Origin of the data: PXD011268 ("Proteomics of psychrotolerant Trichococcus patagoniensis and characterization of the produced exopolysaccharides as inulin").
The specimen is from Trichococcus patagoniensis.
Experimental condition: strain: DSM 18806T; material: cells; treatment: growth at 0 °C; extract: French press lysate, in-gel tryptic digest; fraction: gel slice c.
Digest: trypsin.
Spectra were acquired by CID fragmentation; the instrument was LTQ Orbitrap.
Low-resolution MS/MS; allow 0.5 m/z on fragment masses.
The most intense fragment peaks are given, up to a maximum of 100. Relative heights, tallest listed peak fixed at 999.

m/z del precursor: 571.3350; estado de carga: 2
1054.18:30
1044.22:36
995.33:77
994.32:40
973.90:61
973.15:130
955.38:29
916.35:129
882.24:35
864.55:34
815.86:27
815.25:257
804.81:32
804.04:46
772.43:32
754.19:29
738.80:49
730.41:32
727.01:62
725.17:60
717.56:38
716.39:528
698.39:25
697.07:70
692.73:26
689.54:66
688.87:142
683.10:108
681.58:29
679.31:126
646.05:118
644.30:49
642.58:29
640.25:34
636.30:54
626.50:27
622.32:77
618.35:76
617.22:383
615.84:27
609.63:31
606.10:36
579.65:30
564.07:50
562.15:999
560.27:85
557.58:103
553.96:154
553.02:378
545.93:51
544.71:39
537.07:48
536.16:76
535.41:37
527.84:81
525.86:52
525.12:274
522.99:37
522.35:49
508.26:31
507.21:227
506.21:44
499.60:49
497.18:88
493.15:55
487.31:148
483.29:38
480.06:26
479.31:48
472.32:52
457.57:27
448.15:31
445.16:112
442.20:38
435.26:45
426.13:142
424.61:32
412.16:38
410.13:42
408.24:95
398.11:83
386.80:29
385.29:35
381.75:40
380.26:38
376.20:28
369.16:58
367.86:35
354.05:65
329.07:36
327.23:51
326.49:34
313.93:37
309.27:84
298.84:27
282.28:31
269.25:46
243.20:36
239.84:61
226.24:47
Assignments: y6++ = 309.27; a5 = 398.11; y8++ or b5-H2O = 408.24; b5 = 426.13; y4 = 445.16; y10++ = 487.31; a6 = 497.18; b6-H2O = 507.21; b6-H2O 13C = 508.26; b6 = 525.12; y5 = 560.27; precursor-H2O++ = 562.15; b7-H2O = 564.07; y6 = 617.22; y6 13C = 618.35; b8-H2O = 679.31; b8 = 697.07; y7 = 716.39; y7 13C = 717.56; b9 = 754.19; y8 = 815.25; b10 = 882.24; y9 = 916.35; y10-H2O = 955.38; b11 = 995.33
Possible sequences:
1. PAGTVVGDGKIK, probability 99%
Modified residues: none | Calculated monoisotopic mass: 1140.6503 Da | Explained intensity: 51% | Source protein: PTS system mannose-specific EIIAB component (C8U37_10881, A0A2T5IL11) | Protein positions: 152-163 | Taxon: Trichococcus patagoniensis | Measured neutral mass: 1140.655 Da